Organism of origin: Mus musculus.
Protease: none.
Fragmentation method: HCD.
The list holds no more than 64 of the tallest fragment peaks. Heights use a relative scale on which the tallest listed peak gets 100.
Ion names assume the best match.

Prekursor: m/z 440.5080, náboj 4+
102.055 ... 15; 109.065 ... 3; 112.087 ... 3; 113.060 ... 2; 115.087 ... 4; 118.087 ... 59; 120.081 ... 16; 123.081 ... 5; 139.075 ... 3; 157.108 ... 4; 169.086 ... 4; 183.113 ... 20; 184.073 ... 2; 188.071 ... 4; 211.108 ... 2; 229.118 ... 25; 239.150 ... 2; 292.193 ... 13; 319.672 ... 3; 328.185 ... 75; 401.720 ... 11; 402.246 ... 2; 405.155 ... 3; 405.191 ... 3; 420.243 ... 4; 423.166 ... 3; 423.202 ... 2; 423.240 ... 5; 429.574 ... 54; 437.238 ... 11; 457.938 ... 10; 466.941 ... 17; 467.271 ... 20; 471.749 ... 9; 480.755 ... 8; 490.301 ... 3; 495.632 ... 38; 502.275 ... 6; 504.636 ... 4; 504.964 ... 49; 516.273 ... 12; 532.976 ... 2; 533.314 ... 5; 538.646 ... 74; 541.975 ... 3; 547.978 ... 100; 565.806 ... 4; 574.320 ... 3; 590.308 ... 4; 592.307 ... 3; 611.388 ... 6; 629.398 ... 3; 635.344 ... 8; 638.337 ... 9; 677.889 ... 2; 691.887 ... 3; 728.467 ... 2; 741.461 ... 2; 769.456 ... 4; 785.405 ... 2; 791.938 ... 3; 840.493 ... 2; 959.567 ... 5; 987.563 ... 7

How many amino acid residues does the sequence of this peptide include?
It contains 15 residues.

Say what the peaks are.
118.087 → y1
629.398 → y5
728.467 → y6
157.108 → b2++
328.185 → b5++
401.720 → b6++
437.238 → b7++
480.755 → b8++
516.273 → b9++
565.806 → b10++
429.574 → b11+++
467.271 → b12+++
504.964 → b13+++
547.978 → b14+++
229.118 → y2-H2O
611.388 → y5-H2O
638.337 → b5-NH3
319.672 → b5-NH3++
785.405 → b6-NH3
471.749 → b8-H2O++
635.344 → b11-NH3++
691.887 → b12-NH3++
102.055 → imm(E)
112.087 → imm(R-NH3)
120.081 → imm(F)

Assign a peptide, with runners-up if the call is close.
RRLNDFASAVRILEV [99%]

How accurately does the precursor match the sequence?
Since the calculated m/z is 440.5048, the error works out to +7.3 ppm.

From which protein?
Cytochrome c oxidase subunit 5A, mitochondrial (Cox5a, P12787), residues 93 to 107.